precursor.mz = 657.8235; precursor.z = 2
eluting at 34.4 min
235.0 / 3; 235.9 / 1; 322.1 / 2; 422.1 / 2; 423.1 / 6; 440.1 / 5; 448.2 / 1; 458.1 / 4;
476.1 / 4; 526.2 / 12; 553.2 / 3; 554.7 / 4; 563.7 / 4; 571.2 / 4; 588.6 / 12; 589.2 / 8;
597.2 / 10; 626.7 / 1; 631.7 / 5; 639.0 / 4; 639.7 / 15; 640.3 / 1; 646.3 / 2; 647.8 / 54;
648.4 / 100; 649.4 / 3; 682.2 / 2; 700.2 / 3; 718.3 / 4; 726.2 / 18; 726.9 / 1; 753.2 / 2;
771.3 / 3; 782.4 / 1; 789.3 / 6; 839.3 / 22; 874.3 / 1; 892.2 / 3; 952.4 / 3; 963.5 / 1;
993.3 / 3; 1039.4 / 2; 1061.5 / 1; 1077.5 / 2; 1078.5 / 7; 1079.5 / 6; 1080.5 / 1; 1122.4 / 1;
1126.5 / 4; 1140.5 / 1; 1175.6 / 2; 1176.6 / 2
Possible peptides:
* STSSLLEACTFR, probability 0.99
Modified residues: none; Chemical formula: C55H91N15O20S; Precursor error: +3.0 ppm; Matched intensity: 62%; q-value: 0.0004; Protein: Serotransferrin (TF, P02787); Protein positions: 685-696; Residues whose order the peaks leave open: S1-T2, F11-R12
Fragment annotation:
235.0 / 3 (unknown); 235.9 / 1 (unknown); 322.1 / 2 (y2); 422.1 / 2 (unknown); 423.1 / 6 (y3); 440.1 / 5 (unknown); 448.2 / 1 (unknown); 458.1 / 4 (b5-H2O);
476.1 / 4 (b5); 526.2 / 12 (y4); 553.2 / 3 (unknown); 554.7 / 4 (y10-H2O^2); 563.7 / 4 (y10^2); 571.2 / 4 (b6-H2O); 588.6 / 12 (unknown); 589.2 / 8 (b6);
597.2 / 10 (y5); 626.7 / 1 (unknown); 631.7 / 5 (unknown); 639.0 / 4 (unknown); 639.7 / 15 (unknown); 640.3 / 1 (unknown); 646.3 / 2 (unknown); 647.8 / 54 (unknown);
648.4 / 100 (p-H2O^2); 649.4 / 3 (unknown); 682.2 / 2 (unknown); 700.2 / 3 (b7-H2O); 718.3 / 4 (b7); 726.2 / 18 (y6); 726.9 / 1 (unknown); 753.2 / 2 (unknown);
771.3 / 3 (b8-H2O); 782.4 / 1 (unknown); 789.3 / 6 (b8); 839.3 / 22 (y7); 874.3 / 1 (b9-H2O); 892.2 / 3 (b9); 952.4 / 3 (y8); 963.5 / 1 (unknown);
993.3 / 3 (b10); 1039.4 / 2 (unknown); 1061.5 / 1 (unknown); 1077.5 / 2 (unknown); 1078.5 / 7 (unknown); 1079.5 / 6 (unknown); 1080.5 / 1 (unknown); 1122.4 / 1 (b11-H2O);
1126.5 / 4 (y10); 1140.5 / 1 (unknown); 1175.6 / 2 (unknown); 1176.6 / 2 (unknown)

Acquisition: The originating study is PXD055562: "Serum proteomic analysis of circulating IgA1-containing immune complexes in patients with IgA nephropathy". The analysed material came from Homo sapiens. The proteins were cleaved with trypsin. Data acquired on LTQ Orbitrap Velos. Fragment masses are of low resolution, good to about 0.5 m/z.